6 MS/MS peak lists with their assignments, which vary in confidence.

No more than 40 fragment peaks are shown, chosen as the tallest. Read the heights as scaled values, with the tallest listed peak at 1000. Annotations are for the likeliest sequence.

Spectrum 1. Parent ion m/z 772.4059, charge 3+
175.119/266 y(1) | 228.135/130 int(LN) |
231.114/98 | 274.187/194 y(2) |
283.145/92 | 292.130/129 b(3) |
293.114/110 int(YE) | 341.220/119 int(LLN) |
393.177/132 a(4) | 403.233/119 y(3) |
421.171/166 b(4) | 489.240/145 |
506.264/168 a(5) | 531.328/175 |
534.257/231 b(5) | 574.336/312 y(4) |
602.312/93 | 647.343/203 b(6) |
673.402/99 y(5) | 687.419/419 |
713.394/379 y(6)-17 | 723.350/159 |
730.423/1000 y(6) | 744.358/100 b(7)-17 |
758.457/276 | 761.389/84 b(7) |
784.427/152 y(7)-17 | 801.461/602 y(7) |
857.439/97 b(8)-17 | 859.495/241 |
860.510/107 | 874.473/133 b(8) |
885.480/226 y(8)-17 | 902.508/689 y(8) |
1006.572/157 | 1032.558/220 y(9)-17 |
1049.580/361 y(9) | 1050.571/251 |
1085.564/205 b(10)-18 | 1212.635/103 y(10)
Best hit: AGYELLNLQTYFTAGVK[Carbamyl]EVR
ID confidence: 90%
PTMs: carbamylation on K17
Calculated mass: 2314.1957 Da
Backbone bonds with an ion: 16 of 19

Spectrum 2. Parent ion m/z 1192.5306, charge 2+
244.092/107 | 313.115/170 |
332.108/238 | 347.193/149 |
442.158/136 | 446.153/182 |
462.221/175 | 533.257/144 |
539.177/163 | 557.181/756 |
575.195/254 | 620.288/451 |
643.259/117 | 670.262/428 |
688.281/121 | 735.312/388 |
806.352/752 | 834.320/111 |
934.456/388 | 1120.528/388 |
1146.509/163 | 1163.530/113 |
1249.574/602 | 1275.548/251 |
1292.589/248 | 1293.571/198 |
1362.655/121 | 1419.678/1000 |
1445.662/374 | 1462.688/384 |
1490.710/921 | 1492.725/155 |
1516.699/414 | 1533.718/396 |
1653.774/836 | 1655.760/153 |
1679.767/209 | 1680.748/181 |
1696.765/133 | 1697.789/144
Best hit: not identified

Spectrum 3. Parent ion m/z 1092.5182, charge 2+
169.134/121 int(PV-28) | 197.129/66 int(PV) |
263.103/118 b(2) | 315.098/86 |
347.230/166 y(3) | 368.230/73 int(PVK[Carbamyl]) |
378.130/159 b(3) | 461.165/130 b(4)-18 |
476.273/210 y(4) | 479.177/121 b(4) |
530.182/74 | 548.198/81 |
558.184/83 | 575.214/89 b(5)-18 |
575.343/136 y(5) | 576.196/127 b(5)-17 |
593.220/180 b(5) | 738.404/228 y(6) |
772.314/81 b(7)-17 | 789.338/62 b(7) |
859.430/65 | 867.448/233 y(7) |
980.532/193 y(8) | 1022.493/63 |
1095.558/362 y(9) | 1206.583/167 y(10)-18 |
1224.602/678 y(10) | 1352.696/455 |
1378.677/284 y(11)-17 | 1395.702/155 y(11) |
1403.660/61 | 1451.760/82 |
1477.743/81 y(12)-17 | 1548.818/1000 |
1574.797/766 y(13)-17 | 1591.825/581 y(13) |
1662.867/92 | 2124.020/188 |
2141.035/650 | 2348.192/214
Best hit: FDDTNPVK[Carbamyl]EDIEYVESIK
ID confidence: 90%
PTMs: carbamylation on K8
Calculated mass: 2183.0270 Da
Backbone bonds with an ion: 13 of 17

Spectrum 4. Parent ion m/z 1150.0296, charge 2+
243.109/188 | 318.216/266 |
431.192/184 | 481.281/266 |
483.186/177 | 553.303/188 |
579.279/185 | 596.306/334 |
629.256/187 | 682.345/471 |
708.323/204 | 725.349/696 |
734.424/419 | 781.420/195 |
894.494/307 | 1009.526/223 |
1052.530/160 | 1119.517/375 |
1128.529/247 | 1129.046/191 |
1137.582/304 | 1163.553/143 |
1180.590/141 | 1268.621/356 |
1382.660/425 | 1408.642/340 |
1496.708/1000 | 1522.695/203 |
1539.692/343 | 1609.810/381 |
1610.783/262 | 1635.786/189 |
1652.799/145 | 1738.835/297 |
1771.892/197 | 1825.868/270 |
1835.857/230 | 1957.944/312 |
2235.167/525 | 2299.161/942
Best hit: unidentified

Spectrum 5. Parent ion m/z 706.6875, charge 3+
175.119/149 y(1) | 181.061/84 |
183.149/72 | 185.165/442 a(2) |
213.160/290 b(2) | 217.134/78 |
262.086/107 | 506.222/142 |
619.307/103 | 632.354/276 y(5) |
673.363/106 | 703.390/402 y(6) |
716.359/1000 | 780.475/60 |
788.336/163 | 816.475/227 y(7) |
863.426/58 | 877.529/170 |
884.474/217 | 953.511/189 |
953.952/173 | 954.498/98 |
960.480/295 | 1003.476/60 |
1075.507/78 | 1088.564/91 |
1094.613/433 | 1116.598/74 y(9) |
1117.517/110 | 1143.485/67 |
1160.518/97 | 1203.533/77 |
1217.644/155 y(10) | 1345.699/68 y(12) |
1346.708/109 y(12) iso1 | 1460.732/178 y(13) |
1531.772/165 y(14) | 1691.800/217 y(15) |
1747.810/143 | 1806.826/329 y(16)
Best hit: IVVDC[Carbamidomethyl]AN[Deamidated]GATYHIAPNVFR
ID confidence: 98%
PTMs: carbamidomethylation on C5 and deamidation on N7
Calculated mass: 2117.0364 Da
Backbone bonds with an ion: 12 of 18

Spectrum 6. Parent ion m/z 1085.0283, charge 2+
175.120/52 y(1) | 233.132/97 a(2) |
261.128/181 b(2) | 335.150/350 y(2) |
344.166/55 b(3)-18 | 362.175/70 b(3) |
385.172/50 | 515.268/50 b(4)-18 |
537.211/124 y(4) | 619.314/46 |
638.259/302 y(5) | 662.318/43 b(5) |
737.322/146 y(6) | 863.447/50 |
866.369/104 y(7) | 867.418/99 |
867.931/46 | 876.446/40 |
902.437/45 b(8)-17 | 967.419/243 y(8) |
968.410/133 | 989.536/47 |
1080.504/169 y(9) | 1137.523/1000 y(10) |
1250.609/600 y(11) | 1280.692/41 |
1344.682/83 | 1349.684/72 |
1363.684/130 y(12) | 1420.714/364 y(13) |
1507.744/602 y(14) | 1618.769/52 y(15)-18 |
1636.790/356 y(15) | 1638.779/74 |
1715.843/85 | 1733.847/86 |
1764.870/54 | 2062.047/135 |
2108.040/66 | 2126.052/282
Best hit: M[Oxidation]LTK[Carbamyl]ESGLLGLTEVTSDC[Carbamidomethyl]R
ID confidence: 90%
PTMs: oxidation on M1, carbamylation on K4 and carbamidomethylation on C18
Calculated mass: 2168.0453 Da
Backbone bonds with an ion: 16 of 18

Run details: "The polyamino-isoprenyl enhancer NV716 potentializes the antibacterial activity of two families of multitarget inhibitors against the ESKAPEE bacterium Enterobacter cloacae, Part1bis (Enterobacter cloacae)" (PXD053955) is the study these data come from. Organism(s): Enterobacter cloacae. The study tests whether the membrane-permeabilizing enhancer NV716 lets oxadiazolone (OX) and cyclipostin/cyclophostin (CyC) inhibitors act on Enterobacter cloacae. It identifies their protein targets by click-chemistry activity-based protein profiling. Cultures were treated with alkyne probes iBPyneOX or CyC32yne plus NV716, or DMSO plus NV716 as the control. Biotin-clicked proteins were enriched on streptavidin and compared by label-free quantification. enzyme=trypsin. The measurements were made on Q Exactive Plus. Peaks come from MaxQuant's processed lists, in which most multiply charged fragments are given as 1+.